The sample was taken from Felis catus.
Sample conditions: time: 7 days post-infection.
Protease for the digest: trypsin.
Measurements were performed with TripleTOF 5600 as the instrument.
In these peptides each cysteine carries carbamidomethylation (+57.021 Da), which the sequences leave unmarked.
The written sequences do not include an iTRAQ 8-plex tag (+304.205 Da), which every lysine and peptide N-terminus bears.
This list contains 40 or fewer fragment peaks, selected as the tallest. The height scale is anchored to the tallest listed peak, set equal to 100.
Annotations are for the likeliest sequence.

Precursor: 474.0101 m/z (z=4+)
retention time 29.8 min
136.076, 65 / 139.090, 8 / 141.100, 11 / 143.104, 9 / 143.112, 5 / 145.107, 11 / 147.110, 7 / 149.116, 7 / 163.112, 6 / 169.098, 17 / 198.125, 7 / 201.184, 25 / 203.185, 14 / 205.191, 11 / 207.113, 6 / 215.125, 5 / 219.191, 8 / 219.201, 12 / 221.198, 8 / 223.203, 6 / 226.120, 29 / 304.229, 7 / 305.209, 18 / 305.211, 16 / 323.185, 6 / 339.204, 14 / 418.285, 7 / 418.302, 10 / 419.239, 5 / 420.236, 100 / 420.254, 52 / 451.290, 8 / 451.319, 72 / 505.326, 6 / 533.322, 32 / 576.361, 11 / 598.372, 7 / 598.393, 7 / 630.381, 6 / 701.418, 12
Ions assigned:
451.319 → y1 +K
598.393 → y2 +F
420.236 → b1 +D
533.322 → b2 +I
630.381 → b3 +P
701.418 → b4 +A
505.326 → a2
169.098 → internal-PA
136.076 → Imm-Y
305.211 → intact tag
Peptide call: DIPAYSQDTFK
How sure: firm, 99%
Runners-up: none
Modified residues: only the fixed ones | Formula: C72[13C]14H133N19[15N]2O26 | Share of listed intensity explained: 49% | Bonds covered: 6 of 10 | Protein: Dolichyl-diphosphooligosaccharide--protein glycosyltransferase subunit 1 (RPN1, A0ABI7X044) | Species: Felis catus | Order not shown by the fragments: Y5-T9